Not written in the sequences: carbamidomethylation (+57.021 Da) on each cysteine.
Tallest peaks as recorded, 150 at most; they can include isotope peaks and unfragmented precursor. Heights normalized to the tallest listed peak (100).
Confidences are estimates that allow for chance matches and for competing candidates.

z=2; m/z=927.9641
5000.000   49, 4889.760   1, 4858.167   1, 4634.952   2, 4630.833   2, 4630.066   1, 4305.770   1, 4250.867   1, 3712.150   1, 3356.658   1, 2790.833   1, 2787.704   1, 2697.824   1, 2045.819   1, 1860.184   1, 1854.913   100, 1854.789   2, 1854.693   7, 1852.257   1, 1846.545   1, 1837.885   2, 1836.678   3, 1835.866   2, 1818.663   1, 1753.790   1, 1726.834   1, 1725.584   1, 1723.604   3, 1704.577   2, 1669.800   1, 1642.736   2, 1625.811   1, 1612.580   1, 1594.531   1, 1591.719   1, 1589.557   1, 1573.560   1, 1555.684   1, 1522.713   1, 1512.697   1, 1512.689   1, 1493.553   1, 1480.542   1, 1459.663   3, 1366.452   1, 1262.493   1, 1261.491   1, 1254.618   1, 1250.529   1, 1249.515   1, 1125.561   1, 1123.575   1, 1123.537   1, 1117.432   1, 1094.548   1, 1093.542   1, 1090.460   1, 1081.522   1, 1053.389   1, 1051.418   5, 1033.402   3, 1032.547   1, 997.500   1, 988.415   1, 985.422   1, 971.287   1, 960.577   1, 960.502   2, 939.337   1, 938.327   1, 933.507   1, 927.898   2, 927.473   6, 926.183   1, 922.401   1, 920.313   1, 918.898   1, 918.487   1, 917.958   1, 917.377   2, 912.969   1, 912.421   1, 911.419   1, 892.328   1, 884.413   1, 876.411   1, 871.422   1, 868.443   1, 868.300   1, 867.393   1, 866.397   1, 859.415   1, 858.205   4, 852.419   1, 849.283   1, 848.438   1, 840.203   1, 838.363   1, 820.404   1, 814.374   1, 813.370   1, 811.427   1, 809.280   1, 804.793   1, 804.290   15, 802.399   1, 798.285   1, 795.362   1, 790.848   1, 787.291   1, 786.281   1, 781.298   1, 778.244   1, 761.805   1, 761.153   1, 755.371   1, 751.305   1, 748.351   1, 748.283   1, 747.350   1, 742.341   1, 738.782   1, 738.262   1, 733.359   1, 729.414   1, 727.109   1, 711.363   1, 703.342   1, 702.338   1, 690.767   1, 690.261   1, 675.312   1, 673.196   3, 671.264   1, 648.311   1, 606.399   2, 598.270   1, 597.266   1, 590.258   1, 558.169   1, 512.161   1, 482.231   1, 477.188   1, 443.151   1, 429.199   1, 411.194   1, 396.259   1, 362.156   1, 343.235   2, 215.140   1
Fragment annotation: y3 343.235 | y11 1249.515 | y13 1459.663 | y15 1669.800 | y16 1726.834 | b4 396.259 | b6 606.399 | b9 933.507 | b14 1512.689 | b15-H2O 1591.719 | parent 1854.913
Likeliest peptide: KGPIPLPDDDDSFDPVK
Certainty: 0.90
Modified residues: none | Formula: C83H127N19O29 | Calculated monoisotopic mass: 1853.9047 Da | Explained intensity: 37% | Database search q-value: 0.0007 | Neutral mass: 1853.914 Da | Stretches of unproven order: P3-I4, P5-L6, P7-D9, D10-D14, P15-K17

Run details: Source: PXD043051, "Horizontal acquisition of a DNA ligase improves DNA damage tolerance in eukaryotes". Sample: Adineta vaga. Sample conditions: material: whole animal soluble protein extract. The digest was prepared with trypsin. Mass spectrometer used: timsTOF Pro.